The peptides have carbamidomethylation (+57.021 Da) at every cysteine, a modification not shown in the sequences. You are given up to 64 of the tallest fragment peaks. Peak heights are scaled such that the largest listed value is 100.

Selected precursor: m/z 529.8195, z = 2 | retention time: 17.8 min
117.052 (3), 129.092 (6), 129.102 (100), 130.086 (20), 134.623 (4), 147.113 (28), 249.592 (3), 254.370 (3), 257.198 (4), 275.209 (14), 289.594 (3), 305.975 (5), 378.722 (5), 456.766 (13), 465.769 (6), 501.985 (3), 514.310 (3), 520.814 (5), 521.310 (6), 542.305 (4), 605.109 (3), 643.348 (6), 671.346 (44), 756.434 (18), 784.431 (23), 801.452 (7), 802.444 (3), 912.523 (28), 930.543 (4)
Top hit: KNIEWLKK
Certainty: strong, 85%
Chemical formula: C50H83N13O12; Calculated mass: 1057.6284 Da; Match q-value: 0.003; Protein's organism: Homo sapiens
Annotated peaks: 147.113: y1+, 275.209: y2+, 930.543: y7+, 465.769: y7++, 671.346: b5+, 784.431: b6+, 912.523: b7+, 456.766: b7++, 129.102: y1-H2O+, 130.086: y1-NH3+, 257.198: y2-H2O+, 643.348: a5+, 756.434: a6+, 520.814: precursor-H2O++, 521.310: precursor-NH3++

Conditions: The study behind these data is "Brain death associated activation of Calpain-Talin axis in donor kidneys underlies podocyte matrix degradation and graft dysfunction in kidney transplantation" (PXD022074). The sample was sourced from Homo sapiens. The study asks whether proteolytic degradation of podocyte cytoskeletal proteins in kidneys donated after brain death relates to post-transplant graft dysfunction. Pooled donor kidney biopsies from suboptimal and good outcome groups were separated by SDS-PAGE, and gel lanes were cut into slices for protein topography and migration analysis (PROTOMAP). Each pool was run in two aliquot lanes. Sample details: run type: fraction series; material: kidney cortex biopsy, pooled; fraction: gel slice 16. Digest: trypsin. MS used: Q Exactive HF.